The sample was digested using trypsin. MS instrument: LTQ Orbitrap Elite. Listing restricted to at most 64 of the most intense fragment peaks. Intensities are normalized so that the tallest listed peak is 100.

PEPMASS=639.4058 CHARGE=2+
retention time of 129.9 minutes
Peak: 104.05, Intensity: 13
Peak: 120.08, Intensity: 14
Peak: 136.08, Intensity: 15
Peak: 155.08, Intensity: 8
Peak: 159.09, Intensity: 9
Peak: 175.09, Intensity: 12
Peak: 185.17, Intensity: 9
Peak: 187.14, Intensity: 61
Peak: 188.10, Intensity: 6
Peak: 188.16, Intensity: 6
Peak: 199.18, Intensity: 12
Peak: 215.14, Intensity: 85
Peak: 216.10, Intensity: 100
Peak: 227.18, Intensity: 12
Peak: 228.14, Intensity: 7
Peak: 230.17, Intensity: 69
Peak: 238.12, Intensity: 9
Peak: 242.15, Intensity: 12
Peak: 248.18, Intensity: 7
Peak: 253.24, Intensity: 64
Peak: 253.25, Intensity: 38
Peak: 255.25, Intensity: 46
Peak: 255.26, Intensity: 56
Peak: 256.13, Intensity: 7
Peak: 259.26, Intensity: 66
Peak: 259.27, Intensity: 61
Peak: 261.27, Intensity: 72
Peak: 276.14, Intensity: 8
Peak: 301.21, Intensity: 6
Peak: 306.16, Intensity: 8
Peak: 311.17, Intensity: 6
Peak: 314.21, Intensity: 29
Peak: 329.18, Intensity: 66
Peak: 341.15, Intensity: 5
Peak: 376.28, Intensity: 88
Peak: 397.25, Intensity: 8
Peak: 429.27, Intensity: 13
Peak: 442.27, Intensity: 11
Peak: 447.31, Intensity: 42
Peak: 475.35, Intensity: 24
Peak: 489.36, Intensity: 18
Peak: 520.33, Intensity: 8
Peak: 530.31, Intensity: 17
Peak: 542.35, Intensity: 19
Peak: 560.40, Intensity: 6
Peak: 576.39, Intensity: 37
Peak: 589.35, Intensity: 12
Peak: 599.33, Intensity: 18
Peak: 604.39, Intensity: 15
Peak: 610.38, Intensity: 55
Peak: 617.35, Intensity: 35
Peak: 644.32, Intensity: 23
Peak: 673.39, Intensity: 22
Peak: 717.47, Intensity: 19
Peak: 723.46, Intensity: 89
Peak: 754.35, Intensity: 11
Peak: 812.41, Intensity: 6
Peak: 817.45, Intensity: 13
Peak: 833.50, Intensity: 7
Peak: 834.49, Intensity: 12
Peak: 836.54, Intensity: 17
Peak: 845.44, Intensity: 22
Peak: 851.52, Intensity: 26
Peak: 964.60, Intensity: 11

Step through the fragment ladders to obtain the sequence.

The precursor, m/z 639.4058 with charge state 2+, has neutral mass 1276.797 Da.

y-ion ladder, read starting at the C-terminus, from H2O plus a proton (19.018):
y1 376.28: +357.26 = K(+229.16)
y2 447.31: +71.03 = A
y3 610.38: +163.07 = Y
y4 723.46: +113.08 = L/I
y5 836.54: +113.08 = L/I
Final y -> MH+: 441.26 = a gap of unknown composition

From a start of one proton (1.007), the b ions read from the N-terminal end:
b2 216.10: +215.09 = a gap consistent with N + T, or Q + S
b3 329.18: +113.08 = L/I
b4 442.27: +113.09 = L/I

These steps get as far as <215.09>LLLLYAK[TMT6plex], leaving the gaps open. L stands for leucine or isoleucine, which have the same mass.

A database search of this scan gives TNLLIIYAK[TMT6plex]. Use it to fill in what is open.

TN accounts for the 215.09 gap (calc. 215.091).
The peptide's calculated mass is 1276.796 Da.

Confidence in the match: 0.99
Marked peaks: immonium Y 136.08, a2+ 188.10, b2+ 216.10, tag ion 230.17, b3-H2O+ 311.17, b3+ 329.18, y1+ 376.28, b4+ 442.27, y2+ 447.31, y3+ 610.38, y4+ 723.46, y5+ 836.54